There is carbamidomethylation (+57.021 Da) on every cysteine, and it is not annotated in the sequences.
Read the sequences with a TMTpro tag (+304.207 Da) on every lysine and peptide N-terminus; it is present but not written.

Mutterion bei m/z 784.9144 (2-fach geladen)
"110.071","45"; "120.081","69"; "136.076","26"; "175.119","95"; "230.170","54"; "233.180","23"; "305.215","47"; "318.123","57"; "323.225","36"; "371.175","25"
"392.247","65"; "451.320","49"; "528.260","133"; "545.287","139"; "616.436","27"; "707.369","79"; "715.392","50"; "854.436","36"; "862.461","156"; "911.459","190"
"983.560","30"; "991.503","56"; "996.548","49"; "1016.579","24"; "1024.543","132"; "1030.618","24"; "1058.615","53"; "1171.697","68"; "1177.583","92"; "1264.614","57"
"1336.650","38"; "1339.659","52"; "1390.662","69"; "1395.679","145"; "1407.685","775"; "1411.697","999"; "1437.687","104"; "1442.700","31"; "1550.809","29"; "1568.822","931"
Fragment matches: 175.12 -> y1, 545.29 -> y4, 715.39 -> y6, 862.46 -> y7, 991.50 -> y8, 1177.58 -> y9, 392.25 -> b1, 707.37 -> b3, 854.44 -> b4, 911.46 -> b5, 1024.54 -> b6, 318.12 -> y2-17, 528.26 -> y4-17, 996.55 -> a6, 1568.82 -> precursor, 371.18 -> int PLC, 120.08 -> Imm-F, 305.22 -> tag ion
Call: SWEFGIPLCR, probability 0.99
Chemical formula: C66[13C]7H110N16[15N]2O18S | Mass error: +0.0 ppm | Intensity explained: 47% | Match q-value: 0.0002 | From protein: Dedicator of cyto-kinesis 3 (Dock3, F1M4N6) | Stretches of unproven order: P7-C9

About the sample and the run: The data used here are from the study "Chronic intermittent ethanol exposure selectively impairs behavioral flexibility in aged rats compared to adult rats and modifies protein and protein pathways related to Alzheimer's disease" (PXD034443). The sample was obtained from Rattus norvegicus. The sample: material: hippocampus; time: young adult (8 weeks old at start); tmt mix: ethanol gavage and water gavage rats; fraction: 12. The peptides result from digestion with trypsin. Source instrument: Q Exactive HF.